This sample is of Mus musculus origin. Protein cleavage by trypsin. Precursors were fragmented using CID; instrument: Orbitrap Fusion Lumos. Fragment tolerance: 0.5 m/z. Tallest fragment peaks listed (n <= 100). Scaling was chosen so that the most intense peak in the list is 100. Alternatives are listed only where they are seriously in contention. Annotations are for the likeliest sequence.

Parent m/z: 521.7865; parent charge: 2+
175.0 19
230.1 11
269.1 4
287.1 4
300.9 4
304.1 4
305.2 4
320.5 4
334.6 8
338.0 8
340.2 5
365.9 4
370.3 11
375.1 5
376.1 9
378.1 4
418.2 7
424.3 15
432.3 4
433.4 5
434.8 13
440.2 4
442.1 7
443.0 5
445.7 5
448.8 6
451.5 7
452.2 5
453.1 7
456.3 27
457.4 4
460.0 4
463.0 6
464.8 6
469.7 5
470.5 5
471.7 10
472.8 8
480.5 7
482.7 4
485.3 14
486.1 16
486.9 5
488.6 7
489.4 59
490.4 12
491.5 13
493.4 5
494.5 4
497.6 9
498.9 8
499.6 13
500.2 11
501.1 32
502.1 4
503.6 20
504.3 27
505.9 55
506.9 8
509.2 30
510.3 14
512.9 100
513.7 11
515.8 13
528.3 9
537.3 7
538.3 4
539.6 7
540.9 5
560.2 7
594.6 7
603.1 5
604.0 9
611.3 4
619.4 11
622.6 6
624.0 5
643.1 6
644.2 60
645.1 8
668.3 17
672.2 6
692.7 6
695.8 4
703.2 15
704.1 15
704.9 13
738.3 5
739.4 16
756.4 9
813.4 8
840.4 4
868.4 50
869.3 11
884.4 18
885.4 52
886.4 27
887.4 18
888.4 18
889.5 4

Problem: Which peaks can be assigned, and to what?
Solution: 175.0: y1 +R, 304.1: y2 +E, 375.1: y3 +A, 619.4: y5 +LM, 756.4: y6 +H, 424.3: b2 +(tmt)-GH, 537.3: b3 +L, 668.3: b4 +M, 739.4: b5 +A, 868.4: b6 +E, 738.3: y6-18, 840.4: a6, 512.9: precursor-18^2, 869.3: b6+i

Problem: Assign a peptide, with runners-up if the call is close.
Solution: (tmt)-GHLMAER (0.95)